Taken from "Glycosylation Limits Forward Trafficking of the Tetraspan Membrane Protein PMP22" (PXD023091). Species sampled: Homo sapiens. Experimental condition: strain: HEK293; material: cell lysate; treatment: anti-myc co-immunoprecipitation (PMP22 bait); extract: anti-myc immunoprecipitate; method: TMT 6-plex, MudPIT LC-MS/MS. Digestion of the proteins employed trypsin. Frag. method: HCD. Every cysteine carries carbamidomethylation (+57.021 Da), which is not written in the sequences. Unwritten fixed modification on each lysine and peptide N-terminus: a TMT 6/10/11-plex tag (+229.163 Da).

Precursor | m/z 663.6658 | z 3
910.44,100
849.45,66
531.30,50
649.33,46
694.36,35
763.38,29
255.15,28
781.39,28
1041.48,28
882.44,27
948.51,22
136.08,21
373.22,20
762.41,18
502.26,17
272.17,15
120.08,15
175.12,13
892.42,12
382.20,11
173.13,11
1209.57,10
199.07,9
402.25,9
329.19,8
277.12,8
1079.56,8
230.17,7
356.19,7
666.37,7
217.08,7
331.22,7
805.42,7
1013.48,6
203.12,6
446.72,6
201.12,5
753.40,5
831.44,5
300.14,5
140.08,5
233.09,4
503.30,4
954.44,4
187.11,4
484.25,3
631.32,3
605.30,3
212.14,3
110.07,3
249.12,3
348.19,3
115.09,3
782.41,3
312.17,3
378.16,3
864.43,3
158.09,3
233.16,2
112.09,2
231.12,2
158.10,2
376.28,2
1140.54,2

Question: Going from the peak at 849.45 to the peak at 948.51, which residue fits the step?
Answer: That is a gap of 99.06, so it matches valine (V) (residue mass 99.07).

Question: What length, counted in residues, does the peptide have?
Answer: Length: 15 residues.

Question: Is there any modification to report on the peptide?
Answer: No, none.

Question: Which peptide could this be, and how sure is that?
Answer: TAEYSEMVSLFETPR (prob. 0.99)

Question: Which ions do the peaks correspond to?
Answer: 175.12 = y1; 272.17 = y2; 373.22 = y3; 502.26 = y4; 649.33 = y5; 762.41 = y6; 849.45 = y7; 948.51 = y8; 1079.56 = y9; 331.22 = b1; 402.25 = b2; 531.30 = b3; 694.36 = b4; 781.39 = b5; 910.44 = b6; 1041.48 = b7; 1140.54 = b8; 158.09 = y1-NH3; 255.15 = y2-NH3; 356.19 = y3-NH3; 484.25 = y4-H2O; 631.32 = y5-H2O; 831.44 = y7-H2O; 763.38 = b5-H2O; 892.42 = b6-H2O; 1209.57 = b9-H2O; 503.30 = a3; 666.37 = a4; 753.40 = a5; 882.44 = a6; 1013.48 = a7; 173.13 = SL-CO internal; 187.11 = VS internal; 199.07 = SE-H2O internal; 201.12 = SL internal; 203.12 = MV-CO internal; 217.08 = SE internal; 231.12 = MV internal; 249.12 = FE-CO internal; 277.12 = FE internal; 348.19 = SLF internal; 378.16 = FET internal; 112.09 = immonium R-NH3; 120.08 = immonium F; 136.08 = immonium Y; 230.17 = intact tag

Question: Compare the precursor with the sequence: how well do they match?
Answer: The m/z should be 663.6661 in theory, so the error is -0.4 ppm.

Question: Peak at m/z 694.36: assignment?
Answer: Peak at m/z 694.36, assigned b4: the first 4 residues (TAEY), charge 1+.

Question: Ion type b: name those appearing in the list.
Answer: b1, b2, b3, b4, b5, b6, b7 and b8.